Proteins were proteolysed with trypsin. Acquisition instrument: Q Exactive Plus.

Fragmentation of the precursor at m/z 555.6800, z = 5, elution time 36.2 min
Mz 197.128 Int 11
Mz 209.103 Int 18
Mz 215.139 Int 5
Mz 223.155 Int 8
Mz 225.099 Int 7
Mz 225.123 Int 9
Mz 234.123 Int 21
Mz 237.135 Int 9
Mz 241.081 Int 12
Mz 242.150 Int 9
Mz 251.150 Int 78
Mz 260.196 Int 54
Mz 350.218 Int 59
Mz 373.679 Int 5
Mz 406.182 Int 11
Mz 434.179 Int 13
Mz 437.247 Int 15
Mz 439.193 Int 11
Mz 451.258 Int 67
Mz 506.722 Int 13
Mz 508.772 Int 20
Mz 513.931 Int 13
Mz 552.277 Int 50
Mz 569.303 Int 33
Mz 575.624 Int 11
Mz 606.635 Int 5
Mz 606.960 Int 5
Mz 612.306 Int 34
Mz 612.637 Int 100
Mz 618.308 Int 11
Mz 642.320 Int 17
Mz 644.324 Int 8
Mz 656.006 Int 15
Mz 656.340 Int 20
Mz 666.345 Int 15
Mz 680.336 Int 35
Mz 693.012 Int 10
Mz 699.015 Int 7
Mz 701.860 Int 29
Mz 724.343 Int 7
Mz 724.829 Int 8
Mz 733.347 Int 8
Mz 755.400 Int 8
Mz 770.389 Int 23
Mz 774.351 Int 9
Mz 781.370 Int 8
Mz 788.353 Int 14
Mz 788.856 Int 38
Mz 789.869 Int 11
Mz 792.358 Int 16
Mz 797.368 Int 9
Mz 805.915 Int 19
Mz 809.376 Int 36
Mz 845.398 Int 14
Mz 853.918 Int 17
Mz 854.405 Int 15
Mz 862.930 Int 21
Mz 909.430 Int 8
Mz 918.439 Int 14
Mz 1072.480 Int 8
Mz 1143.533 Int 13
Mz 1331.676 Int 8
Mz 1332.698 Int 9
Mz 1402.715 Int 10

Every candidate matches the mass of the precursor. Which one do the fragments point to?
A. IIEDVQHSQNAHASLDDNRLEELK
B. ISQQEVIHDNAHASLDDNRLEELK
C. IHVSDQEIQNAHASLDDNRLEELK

C, that is, IHVSDQEIQNAHASLDDNRLEELK. The matched b and y ions number 14 for A, 13 for B and 21 for C.

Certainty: 0.99
Assigned peaks:
b2 251.150
y7^2 451.258
b3 350.218
y2 260.196
b5 552.277
b7 809.376
b6 680.336
y12^2 701.860
y13^2 770.389
y15^2 862.930
y17^3 M+1 656.340
y8^2 508.772
y14^2 805.915
int. AH 209.103
y15-18^2 853.918
b7-17 792.358
b4 437.247
y11^2 666.345
y17^3 656.006
y16-17^2 918.439
y13^3 513.931
int. HVSD 439.193
y15^3 575.624
b11^2 618.308
y12 1402.715
int. HV 237.135
int. IQ 242.150
y11 1331.676
a2 223.155
y18^3 699.015